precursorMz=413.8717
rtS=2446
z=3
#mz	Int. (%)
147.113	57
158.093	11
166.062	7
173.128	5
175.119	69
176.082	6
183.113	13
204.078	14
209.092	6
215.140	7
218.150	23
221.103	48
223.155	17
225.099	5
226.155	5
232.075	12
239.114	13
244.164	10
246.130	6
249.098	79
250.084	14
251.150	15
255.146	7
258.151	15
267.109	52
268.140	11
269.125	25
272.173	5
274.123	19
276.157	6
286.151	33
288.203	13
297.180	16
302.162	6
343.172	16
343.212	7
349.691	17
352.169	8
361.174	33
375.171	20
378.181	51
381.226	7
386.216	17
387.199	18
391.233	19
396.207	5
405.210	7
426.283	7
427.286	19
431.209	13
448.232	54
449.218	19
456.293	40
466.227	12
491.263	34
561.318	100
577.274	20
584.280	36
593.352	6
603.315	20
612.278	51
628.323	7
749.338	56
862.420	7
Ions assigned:
ion	m/z
y1	147.113
y2	218.150
b2-H2O	268.140
b2-NH3	269.125
b2	286.151
b5 2+	375.171
y3	378.181
b3	449.218
y4	491.263
int. YYHI	577.274
a4	584.280
b4	612.278
y5	628.323
b5	749.338
b6	862.420
Shortlist:
  ERYYHIC(cam)AK (0.99)
PTMs: carbamidomethylation on C7
Molecular formula: C55H82N16O15S
Monoisotopic mass: 1238.5866 Da
Precursor mass error: +5.4 ppm
Explained intensity: 33%
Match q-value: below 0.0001
Protein: DNA methyltransferase 1-associated protein 1 (DMAP1, Q9NPF5)
Position in protein: 193-201
Species: Homo sapiens

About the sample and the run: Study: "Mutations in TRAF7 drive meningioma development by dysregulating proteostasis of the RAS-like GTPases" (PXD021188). Species sampled: Homo sapiens. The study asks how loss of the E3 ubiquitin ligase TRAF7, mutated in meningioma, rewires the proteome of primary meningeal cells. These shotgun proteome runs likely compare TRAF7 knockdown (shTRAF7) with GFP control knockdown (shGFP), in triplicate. The peptides come from proteins digested with trypsin. Spectra from Q Exactive HF.